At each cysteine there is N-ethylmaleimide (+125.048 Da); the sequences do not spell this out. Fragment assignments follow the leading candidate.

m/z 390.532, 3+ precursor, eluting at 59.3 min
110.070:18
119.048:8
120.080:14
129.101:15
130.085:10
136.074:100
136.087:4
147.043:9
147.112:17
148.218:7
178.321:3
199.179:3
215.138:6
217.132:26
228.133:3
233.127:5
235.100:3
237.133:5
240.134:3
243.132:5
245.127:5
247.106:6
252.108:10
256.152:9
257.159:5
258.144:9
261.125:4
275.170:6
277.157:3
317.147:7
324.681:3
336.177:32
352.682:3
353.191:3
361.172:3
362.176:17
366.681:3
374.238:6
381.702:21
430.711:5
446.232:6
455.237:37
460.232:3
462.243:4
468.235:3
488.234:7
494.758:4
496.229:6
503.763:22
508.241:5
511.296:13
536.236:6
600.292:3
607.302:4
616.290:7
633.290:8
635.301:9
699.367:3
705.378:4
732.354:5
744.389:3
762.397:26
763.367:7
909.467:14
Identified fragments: 147.112 y1; 275.170 y2; 374.238 y3; 511.296 y4; 256.152 y4++; 324.681 y5++; 705.378 y6; 353.191 y6++; 762.397 y7; 381.702 y7++; 909.467 y8; 455.237 y8++; 503.763 y9++; 336.177 y9+++; 261.125 b2; 129.101 y1-H2O; 130.085 y1-NH3; 257.159 y2-H2O; 258.144 y2-NH3; 233.127 a2; 217.132 internal-PF-CO; 228.133 internal-VQ; 237.133 internal-HV; 245.127 internal-PF; 252.108 internal-GGH; 496.229 internal-PFGGH; 633.290 internal-PFGGHH; 110.070 imm H; 120.080 imm F; 136.074 imm Y
Sequence: YPFGGHHVQK
Confidence: 99%
Modifications: none; Calculated mass: 1168.5778 Da; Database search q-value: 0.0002; Cleavage: one end was not made by the enzyme; Order taken from the database: none

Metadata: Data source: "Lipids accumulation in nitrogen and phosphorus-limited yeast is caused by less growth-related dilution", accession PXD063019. Organisms in this study: Yarrowia lipolytica and Rhodotorula toruloides. Experimental condition: strain: IFO0880; material: cells; method: label-free data-dependent acquisition, Orbitrap Fusion Lumos. The enzyme used for digestion was trypsin. Peptide fragmentation: HCD.